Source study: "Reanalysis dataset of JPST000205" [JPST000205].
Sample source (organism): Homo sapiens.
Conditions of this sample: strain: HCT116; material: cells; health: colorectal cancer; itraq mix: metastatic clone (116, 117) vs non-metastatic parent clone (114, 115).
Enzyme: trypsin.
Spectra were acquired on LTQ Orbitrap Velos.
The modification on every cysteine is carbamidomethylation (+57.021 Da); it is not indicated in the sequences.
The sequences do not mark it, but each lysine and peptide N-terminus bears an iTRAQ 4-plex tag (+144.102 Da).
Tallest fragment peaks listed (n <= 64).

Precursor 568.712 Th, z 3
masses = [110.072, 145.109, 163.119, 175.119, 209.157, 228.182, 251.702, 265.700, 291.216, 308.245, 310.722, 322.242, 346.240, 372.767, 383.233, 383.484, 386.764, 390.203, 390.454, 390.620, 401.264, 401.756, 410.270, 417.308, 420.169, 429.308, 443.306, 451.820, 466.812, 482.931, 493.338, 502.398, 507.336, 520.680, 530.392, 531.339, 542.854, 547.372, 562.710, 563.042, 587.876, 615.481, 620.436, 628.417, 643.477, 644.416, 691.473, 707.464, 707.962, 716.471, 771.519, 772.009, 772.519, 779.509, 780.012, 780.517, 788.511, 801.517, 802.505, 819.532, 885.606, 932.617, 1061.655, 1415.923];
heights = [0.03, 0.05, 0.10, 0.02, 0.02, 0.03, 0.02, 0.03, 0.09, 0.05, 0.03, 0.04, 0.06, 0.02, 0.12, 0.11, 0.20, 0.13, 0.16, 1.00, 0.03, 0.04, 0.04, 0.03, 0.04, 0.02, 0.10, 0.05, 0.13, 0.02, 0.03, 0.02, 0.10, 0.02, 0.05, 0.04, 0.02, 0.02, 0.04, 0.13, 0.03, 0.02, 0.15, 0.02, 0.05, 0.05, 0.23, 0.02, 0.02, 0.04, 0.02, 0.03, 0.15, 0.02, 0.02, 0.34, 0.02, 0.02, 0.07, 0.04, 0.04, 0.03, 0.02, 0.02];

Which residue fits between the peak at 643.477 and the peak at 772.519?
The spacing of 129.042 matches glutamate (E), whose residue mass is 129.043.

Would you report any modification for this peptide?
No reportable modification.

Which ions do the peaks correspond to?
| m/z | ion |
|---|---|
| 145.109 | tag ion |
| 209.157 | b1++ |
| 265.700 | b2++ |
| 291.216 | y1+ |
| 310.722 | y3++ |
| 322.242 | b3++ |
| 346.240 | y4++ |
| 386.764 | b4++ |
| 401.264 | int. AGK |
| 401.756 | y5-NH3++ |
| 410.270 | y5++ |
| 417.308 | b1+ |
| 443.306 | b5++ |
| 466.812 | y6++ |
| 502.398 | a2+ |
| 507.336 | b6++ |
| 530.392 | b2+ |
| 531.339 | y7++ |
| 542.854 | b7++ |
| 562.710 | parent-H2O+++ |
| 563.042 | parent-NH3+++ |
| 587.876 | y8++ |
| 615.481 | a3+ |
| 620.436 | y3+ |
| 643.477 | b3+ |
| 644.416 | y9++ |
| 691.473 | y4+ |
| 707.464 | b9++ |
| 707.962 | b9++ M+1 |
| 772.519 | b4+ |
| 802.505 | y5-NH3+ |
| 819.532 | y5+ |
| 885.606 | b5+ |
| 932.617 | y6+ |
| 1061.655 | y7+ |

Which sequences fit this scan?
KLIELQAGKK
Probability correct: 99%

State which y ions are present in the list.
y1, y3, y4, y5, y6, y7, y8 and y9.

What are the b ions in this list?
b1, b2, b3, b4, b5, b6, b7 and b9.

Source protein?
Glucosidase 2 subunit beta (PRKCSH, P14314), residues 158 to 167.